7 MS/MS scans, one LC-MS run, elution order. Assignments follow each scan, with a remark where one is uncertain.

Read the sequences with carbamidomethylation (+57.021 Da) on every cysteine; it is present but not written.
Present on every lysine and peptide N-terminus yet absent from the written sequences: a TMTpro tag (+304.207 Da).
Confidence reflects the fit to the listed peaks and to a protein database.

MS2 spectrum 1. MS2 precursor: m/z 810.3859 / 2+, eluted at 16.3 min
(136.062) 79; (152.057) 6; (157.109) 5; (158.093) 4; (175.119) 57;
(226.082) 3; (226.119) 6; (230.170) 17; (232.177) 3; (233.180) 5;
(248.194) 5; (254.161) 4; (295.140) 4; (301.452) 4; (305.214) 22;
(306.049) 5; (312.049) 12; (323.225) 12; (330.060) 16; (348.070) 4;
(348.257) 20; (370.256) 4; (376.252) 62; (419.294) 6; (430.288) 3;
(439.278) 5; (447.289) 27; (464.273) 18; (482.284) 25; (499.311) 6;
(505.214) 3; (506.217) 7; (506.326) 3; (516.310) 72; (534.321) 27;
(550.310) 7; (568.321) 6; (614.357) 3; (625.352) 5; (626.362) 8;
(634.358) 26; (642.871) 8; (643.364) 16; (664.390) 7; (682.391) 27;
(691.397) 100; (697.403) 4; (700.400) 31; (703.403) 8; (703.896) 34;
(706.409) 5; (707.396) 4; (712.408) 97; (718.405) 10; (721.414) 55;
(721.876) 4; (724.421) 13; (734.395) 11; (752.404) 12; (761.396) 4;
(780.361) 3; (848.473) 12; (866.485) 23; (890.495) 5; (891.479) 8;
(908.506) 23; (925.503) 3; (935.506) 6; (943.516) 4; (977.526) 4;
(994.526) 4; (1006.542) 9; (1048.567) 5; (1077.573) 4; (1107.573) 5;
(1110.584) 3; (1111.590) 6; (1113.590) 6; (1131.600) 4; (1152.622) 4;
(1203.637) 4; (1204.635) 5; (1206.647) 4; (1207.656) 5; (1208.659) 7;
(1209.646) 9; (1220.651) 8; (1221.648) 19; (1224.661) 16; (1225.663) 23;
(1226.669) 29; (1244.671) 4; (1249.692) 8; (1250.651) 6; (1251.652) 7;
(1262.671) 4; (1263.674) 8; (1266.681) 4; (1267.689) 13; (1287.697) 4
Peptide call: AAS(ph)PSPQS(ph)VRR (confidence 60%); or AASPS(ph)PQS(ph)VRR (confidence 35%)
The site of the modification is ambiguous.
Protein: Serine/arginine repetitive matrix protein 1 (Srrm1, Q52KI8) | Position in protein: 777-787
Annotation (top candidate):
516.310,b_3-H3PO4
376.252,b_1
175.119,y_1
700.400,b_5-H3PO4
447.289,b_2
908.506,y_8-H3PO4
305.214,whole tag
348.257,a_1
724.421,y_6-H3PO4
499.311,y_4-H3PO4
419.294,a_2
157.109,y_1-H2O
761.396,precursor-H3PO4++
158.093,y_1-NH3
430.288,y_3
780.361,b_5-H2O
925.503,b_7-H3PO4

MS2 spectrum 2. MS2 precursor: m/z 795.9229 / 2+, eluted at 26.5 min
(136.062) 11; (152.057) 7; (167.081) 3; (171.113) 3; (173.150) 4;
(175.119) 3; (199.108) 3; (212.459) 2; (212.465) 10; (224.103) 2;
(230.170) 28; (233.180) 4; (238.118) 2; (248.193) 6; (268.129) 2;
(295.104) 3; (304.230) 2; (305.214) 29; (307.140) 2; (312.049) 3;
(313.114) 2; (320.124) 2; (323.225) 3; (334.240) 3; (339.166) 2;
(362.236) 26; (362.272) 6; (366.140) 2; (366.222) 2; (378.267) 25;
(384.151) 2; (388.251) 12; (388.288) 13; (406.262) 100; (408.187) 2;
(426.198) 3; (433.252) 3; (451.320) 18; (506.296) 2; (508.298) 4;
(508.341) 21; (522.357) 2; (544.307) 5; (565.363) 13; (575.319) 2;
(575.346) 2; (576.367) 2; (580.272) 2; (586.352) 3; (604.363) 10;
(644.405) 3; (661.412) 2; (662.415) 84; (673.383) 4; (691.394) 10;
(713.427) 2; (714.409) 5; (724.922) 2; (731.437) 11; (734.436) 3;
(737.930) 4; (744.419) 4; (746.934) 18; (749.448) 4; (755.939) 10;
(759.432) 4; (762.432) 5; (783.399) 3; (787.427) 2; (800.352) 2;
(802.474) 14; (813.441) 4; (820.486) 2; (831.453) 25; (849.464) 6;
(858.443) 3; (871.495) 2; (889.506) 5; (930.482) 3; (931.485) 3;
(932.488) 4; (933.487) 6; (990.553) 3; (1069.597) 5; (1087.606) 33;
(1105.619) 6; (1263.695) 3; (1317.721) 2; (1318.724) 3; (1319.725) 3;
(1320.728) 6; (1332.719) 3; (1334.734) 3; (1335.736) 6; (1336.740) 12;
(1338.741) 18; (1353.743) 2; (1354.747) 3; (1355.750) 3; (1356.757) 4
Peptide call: TPTSAS(ph)PGGK (confidence 99%)
Cleavages seen: 8 of 9 | Protein: MKI67 FHA domain-interacting nucleolar phosphoprotein (Nifk, Q91VE6) | Position in protein: 299-308 | Order not fixed by the main ion series: P2-T3
Annotation:
406.262,b_1
662.415,y_4
1087.606,y_9-H3PO4
305.214,whole tag
378.267,a_1
831.453,b_6-H3PO4
508.341,y_2
746.934,precursor-H3PO4++
451.320,y_1
802.474,y_6-H3PO4
565.363,y_3
731.437,y_5-H3PO4
604.363,b_3
691.394,b_4
889.506,y_7-H3PO4
762.432,b_5
544.307,y_9-H3PO4++
673.383,b_4-H2O
744.419,b_5-H2O
199.108,internal-PT
990.553,y_8-H3PO4
644.405,y_4-H2O
586.352,b_3-H2O
734.436,a_5
171.113,internal-PT-CO
366.222,y_5-H3PO4++
576.367,a_3

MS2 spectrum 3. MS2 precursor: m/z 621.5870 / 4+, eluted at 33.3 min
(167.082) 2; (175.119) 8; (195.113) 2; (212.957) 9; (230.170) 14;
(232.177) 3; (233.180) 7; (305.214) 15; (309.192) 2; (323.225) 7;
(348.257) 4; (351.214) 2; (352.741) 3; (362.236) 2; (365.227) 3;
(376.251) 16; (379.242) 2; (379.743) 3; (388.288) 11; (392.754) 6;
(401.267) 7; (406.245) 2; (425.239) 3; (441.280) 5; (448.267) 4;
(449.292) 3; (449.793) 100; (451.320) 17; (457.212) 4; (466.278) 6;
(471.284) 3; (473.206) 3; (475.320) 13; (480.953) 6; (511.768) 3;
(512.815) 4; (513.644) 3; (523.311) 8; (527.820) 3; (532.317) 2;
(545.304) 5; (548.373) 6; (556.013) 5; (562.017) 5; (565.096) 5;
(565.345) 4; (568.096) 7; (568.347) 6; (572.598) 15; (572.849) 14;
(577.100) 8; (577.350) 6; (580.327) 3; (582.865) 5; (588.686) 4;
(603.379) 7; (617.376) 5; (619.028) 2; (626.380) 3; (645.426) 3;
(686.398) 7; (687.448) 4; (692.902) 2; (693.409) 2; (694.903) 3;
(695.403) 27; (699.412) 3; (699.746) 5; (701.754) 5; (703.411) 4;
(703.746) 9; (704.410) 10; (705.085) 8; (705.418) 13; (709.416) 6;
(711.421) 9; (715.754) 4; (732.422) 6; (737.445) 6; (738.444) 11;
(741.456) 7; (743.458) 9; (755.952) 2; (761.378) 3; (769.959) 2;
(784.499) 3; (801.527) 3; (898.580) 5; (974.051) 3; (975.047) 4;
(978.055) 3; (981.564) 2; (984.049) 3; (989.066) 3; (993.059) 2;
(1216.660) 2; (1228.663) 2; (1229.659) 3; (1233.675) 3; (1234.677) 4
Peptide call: AVQEKS(ph)SS(ph)PPPRK (confidence 80%); or AVQEKS(ph)S(ph)SPPPRK (confidence 15%)
The site of the modification is ambiguous.
Protein: Thyroid hormone receptor-associated protein 3 (Thrap3, Q569Z6) | Position in protein: 525-537
Annotation (top candidate):
449.793,y_5++
451.320,y_1
376.251,b_1
305.214,whole tag
475.320,b_2
401.267,y_4++
603.379,b_3
392.754,y_4-NH3++
732.422,b_4
898.580,y_5
617.376,b_6-H3PO4++
582.865,b_5++
441.280,y_5-NH3++
448.267,internal-PPPR
348.257,a_1
687.448,y_3-NH3
784.499,y_4-NH3
352.741,y_3++
801.527,y_4
527.820,y_7-H3PO4++
351.214,internal-PPR

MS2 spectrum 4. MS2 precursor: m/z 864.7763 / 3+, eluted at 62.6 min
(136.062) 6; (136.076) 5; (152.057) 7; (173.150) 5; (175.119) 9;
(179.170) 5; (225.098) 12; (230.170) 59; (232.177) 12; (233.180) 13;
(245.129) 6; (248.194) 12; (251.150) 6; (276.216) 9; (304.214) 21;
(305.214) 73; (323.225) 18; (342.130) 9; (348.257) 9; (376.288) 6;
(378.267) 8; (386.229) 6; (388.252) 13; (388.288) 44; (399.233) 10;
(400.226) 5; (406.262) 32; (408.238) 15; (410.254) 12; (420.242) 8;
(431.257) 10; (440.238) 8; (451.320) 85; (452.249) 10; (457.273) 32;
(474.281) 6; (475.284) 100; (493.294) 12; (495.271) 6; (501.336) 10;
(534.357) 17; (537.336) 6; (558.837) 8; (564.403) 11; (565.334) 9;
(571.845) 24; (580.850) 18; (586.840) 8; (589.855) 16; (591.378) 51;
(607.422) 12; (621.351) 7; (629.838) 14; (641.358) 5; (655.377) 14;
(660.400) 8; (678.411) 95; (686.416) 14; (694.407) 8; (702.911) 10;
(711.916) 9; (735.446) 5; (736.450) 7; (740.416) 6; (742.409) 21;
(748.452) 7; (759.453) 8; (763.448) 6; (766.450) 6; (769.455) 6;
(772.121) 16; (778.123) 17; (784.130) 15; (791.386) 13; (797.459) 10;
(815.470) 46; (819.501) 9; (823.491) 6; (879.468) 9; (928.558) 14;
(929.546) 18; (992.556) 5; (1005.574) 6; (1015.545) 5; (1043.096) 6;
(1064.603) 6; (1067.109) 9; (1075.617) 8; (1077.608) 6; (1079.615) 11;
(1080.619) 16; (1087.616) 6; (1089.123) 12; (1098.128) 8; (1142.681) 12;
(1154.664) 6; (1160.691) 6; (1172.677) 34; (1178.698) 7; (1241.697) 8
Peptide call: TSPS(ph)KS(ph)PFLHSGM(ox)K (confidence 55%); or TS(ph)PSKS(ph)PFLHSGM(ox)K (confidence 25%); or TS(ph)PS(ph)KSPFLHSGM(ox)K (confidence 15%)
The site of the modification is ambiguous.
Protein: AT-rich interactive domain-containing protein 1A (Arid1a, A2BH40) | Position in protein: 1600-1613
Annotation (top candidate):
475.284,b_2-H2O
678.411,y_4-CH4SO
451.320,y_1
305.214,whole tag
591.378,y_3-CH4SO
815.470,y_5-CH4SO
1172.677,y_8-CH4SO
406.262,b_1
742.409,y_4
534.357,y_2-CH4SO
408.238,y_5-CH4SO++
655.377,y_3
928.558,y_6-CH4SO
629.838,b_6-H3PO4++
493.294,b_2
879.468,y_5
440.238,y_5++
378.267,a_1
1075.617,y_7-CH4SO
495.271,internal-PFLH
992.556,y_6

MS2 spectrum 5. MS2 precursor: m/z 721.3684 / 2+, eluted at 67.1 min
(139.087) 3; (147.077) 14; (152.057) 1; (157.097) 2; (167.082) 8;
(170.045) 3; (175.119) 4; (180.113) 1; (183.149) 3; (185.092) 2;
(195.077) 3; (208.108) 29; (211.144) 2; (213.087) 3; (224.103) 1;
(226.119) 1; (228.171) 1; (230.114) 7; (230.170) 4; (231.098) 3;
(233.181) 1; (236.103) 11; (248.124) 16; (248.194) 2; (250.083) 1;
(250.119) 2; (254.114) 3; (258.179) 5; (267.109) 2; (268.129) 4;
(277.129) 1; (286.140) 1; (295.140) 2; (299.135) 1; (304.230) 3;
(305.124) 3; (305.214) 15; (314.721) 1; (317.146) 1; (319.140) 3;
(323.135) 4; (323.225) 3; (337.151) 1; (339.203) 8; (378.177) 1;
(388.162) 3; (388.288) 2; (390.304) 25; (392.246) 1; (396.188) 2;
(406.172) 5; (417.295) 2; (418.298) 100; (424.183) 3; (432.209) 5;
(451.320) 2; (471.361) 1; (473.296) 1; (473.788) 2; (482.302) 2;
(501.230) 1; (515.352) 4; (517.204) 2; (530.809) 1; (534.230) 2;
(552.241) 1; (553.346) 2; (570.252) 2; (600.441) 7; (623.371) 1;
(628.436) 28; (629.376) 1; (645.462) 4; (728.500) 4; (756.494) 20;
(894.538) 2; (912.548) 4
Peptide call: LPLQSS(ph)PSTQ (confidence 90%); or LPLQS(ph)SPSTQ (confidence 10%)
The site of the modification is ambiguous.
Cleavages seen: 7 of 9 | Protein: Kinetochore-associated protein DSN1 homolog (Dsn1, Q9CYC5) | Position in protein: 339-348 | Order not fixed by the main ion series: S5-S6, P7-S8
Annotation (top candidate):
418.298,b_1
628.436,b_3
390.304,a_1
756.494,b_4
248.124,y_2
305.214,whole tag
147.077,y_1
167.082,internal-PS-H2O
339.203,internal-PLQ
600.441,a_3
230.114,y_2-H2O
432.209,y_4
912.548,b_6-H3PO4
268.129,internal-PST-H2O
728.500,a_4
515.352,b_2
231.098,y_2-NH3
183.149,internal-PL-CO
211.144,internal-PL
185.092,internal-PS
157.097,internal-PS-CO
286.140,internal-PST
501.230,y_5-H3PO4
317.146,y_3-H2O

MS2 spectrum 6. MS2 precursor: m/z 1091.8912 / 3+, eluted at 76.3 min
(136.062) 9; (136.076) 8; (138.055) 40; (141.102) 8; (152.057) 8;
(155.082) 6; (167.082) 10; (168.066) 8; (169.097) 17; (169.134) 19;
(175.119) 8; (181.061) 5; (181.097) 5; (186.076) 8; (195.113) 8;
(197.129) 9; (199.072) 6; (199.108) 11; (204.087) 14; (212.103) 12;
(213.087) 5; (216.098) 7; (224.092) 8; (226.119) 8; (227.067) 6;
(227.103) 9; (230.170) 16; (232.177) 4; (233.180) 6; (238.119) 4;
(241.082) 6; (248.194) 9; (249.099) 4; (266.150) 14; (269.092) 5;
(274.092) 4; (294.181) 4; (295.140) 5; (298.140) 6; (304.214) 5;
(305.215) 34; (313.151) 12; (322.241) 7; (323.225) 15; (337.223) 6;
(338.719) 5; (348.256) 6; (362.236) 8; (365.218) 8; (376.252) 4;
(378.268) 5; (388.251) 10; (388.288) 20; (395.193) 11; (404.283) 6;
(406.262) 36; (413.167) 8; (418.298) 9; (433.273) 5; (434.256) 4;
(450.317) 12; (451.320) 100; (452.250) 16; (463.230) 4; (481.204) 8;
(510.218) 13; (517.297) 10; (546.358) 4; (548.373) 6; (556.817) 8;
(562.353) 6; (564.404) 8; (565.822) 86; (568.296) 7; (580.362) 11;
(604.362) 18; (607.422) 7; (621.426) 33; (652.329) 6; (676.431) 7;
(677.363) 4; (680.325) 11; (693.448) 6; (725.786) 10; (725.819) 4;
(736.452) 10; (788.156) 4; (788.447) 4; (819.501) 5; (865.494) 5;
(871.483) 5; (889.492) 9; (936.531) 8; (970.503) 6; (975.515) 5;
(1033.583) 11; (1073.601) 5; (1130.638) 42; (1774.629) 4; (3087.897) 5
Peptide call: TPTPSTPGDTQPNT(ph)PAPVPPAEDGIK (confidence 45%); or TPTPSTPGDT(ph)QPNTPAPVPPAEDGIK (confidence 25%); or TPTPST(ph)PGDTQPNTPAPVPPAEDGIK (confidence 20%)
The site of the modification is ambiguous.
Protein: Chromodomain-helicase-DNA-binding protein 4 (Chd4, Q6PDQ2) | Position in protein: 1533-1558
Annotation (top candidate):
451.320,y_1
565.822,y_8++
1130.638,y_8
406.262,b_1
305.215,whole tag
621.426,y_3
604.362,b_3
266.150,internal-PAP
510.218,internal-PPAED
1033.583,y_7
395.193,internal-PPAE
517.297,y_7++
736.452,y_4
889.492,b_6
564.404,y_2
413.167,internal-PAED
936.531,y_6
365.218,internal-PAPV
556.817,y_8-H2O++
298.140,internal-PAE
871.483,b_6-H2O
865.494,y_5
378.268,a_1
294.181,internal-PVP
788.447,b_5

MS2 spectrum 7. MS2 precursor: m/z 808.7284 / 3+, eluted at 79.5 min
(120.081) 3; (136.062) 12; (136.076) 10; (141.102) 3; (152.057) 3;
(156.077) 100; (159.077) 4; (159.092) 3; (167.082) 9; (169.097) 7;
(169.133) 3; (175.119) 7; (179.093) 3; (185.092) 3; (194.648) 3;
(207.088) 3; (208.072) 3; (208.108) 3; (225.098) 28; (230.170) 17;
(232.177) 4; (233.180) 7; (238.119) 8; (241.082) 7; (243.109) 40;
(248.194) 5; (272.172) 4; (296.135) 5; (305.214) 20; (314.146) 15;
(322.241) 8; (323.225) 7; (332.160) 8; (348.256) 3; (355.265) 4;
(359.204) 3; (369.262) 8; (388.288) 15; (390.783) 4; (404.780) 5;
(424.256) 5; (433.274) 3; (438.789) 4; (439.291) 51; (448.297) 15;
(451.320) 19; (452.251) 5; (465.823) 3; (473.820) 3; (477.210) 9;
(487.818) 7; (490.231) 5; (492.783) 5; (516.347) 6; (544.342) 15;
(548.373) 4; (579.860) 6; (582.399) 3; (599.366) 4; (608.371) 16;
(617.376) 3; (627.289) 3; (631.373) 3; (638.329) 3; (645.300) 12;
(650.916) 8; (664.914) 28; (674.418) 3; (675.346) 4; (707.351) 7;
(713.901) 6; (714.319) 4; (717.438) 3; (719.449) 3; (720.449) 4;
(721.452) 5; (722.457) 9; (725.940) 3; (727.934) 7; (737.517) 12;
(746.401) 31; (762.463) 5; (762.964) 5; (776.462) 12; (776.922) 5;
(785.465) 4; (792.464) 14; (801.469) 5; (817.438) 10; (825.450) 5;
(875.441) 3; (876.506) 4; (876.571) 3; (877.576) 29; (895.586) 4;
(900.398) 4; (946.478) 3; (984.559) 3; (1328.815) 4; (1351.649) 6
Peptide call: KAS(ph)PPSGLWS(ph)PAYASH (confidence 95%)
Cleavages seen: 8 of 15 | Protein: Nuclear pore membrane glycoprotein 210 (Nup210, Q9QY81) | Position in protein: 1871-1886 | Order not fixed by the main ion series: S3-L8, W9-S10, P11-A12
Annotation:
156.077,y_1
439.291,b_3-H3PO4++
243.109,y_2
877.576,b_3-H3PO4
225.098,y_2-H2O
664.914,b_8-H3PO4++
305.214,whole tag
608.371,b_7-H3PO4++
314.146,y_3
645.300,y_6
737.517,b_1
136.076,immonium Y
167.082,internal-PS-H2O
477.210,y_4
369.262,b_1++
332.160,internal-PAY
487.818,b_4-H3PO4++
169.097,internal-PA
579.860,b_6-H3PO4++
713.901,b_8++
1351.649,y_13-H3PO4
452.251,internal-PPSGL
404.780,b_2++
296.135,y_3-H2O
490.231,internal-PAYAS
159.077,internal-AS
1328.815,b_8-H3PO4
900.398,y_8-H3PO4
714.319,y_7-H3PO4
627.289,y_6-H2O
159.092,immonium W
185.092,internal-PS
141.102,internal-PA-CO
638.329,internal-PPSGLW

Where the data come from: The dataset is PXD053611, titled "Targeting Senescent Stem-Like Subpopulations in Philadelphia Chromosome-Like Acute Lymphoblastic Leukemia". The sample comes from Mus musculus. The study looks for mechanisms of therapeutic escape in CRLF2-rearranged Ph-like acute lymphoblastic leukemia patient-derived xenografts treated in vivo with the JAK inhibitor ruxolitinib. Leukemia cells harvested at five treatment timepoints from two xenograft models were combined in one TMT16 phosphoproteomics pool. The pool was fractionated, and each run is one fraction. Cells were lysed, digested, desalted and labelled with TMT16, then pooled. The pool was separated by high-pH HPLC into 40 fractions concatenated to 20. Phosphopeptides were enriched with TiO2 and analysed on a Q Exactive HF. Sample details: run type: fraction series; material: leukemia cells from xenograft; health: CRLF2-rearranged Ph-like B-cell acute lymphoblastic leukemia; treatment: ruxolitinib in vivo; extract: TiO2 phosphopeptide enrichment; mixed channels: ruxolitinib 0, 3, 7, 28, 56 days in two xenograft models; fraction: 14. For digestion, trypsin was used. The fragmentation method was HCD, and the measurements were made on Q Exactive HF.